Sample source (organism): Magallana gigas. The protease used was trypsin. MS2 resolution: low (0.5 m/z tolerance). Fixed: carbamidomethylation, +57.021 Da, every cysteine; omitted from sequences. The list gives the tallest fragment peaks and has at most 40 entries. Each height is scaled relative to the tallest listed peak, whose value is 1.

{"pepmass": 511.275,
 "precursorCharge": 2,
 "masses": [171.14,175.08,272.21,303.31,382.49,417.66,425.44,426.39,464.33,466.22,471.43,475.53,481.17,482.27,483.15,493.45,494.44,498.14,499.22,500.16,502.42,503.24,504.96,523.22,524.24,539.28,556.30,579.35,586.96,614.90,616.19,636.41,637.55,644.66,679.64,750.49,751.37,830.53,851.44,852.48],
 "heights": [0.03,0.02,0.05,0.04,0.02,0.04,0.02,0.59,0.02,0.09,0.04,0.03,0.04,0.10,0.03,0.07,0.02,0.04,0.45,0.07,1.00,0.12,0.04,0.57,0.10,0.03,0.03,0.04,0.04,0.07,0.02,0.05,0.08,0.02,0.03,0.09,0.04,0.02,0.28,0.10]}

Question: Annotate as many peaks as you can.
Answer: 175.08 (y1 +R), 303.31 (y2 +Q), 466.22 (y3 +Y), 523.22 (y4 +G), 636.41 (y5 +L), 750.49 (y6 +N), 851.44 (y7 +T), 426.39 (y7++), 171.14 (b2 +AV), 272.21 (b3 +T), 499.22 (b5 +NL), 556.30 (b6 +G), 481.17 (b5-H2O), 482.27 (b5-NH3), 539.28 (b6-NH3), 830.53 (b8-NH3), 502.42 (p-H2O++), 483.15 (b5-NH3 iso1), 500.16 (b5 iso1), 524.24 (y4 iso1), 751.37 (y6 iso1), 852.48 (y7 iso1)

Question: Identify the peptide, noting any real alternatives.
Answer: AVTNLGYQR, firm

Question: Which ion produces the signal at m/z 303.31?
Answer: The annotation at m/z 303.31 is y2, which stands for the last 2 residues (QR), charge 1+.

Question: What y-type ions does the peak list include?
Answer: y1, y2, y3, y4, y5, y6 and y7.

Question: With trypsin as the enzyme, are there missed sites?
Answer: Zero.